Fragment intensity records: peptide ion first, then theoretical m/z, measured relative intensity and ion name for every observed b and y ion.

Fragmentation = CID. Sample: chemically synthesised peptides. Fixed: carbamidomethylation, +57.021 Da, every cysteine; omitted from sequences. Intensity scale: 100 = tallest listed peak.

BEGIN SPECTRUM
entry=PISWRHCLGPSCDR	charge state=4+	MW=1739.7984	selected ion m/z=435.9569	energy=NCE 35
175.119,5 y1+
211.144,5 b2+
225.592,2 y3++
269.108,1 y4++
290.146,8 y2+
298.176,1 b3+
313.154,5 b7+++
317.634,28 y5++
320.682,3 b5++
346.145,13 y6++
350.848,11 b8+++
369.855,100 b9+++
389.211,8 b6++
402.206,7 b10+++
402.687,7 y7++
419.857,3 y10+++
431.217,2 b11+++
450.177,21 y3+
469.227,31 b7++
481.884,1 y11+++
482.702,1 y8++
484.561,1 b12+++
510.894,13 y12+++
522.903,7 b13+++
525.769,15 b8++
537.209,23 y4+
548.589,8 y13+++
551.232,1 y9++
554.279,98 b9++
629.282,1 y10++
634.261,21 y5+
640.357,1 b5+
646.322,5 b11++
691.283,8 y6+
722.322,1 y11++
726.337,1 b12++
765.838,1 y12++
777.415,1 b6+
783.851,1 b13++
804.367,1 y7+
822.380,1 y13++
937.446,1 b7+
964.398,1 y8+
END SPECTRUM

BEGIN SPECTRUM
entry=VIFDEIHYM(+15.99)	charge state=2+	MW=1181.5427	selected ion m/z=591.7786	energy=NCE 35
166.053,1 y1+
213.160,20 b2+
290.133,1 y4++
329.117,3 y2+
360.228,3 b3+
427.724,1 b7++
466.175,11 y3+
475.255,3 b4+
485.702,20 y7++
509.256,1 b8++
542.244,5 y8++
579.260,8 y4+
604.298,2 b5+
708.302,5 y5+
717.382,5 b6+
823.329,15 y6+
854.441,3 b7+
970.398,100 y7+
1017.504,1 b8+
1083.482,1 y8+
END SPECTRUM

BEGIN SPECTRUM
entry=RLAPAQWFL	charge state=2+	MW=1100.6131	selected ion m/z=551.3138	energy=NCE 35
219.645,1 b4++
255.163,1 b5++
270.192,4 b2+
279.170,46 y2+
319.193,1 b6++
341.230,49 b3+
438.282,1 b4+
465.250,28 y3+
509.319,8 b5+
593.308,5 y4+
637.378,59 b6+
664.345,1 y5+
761.398,41 y6+
823.457,100 b7+
832.435,4 y7+
945.519,1 y8+
970.526,13 b8+
END SPECTRUM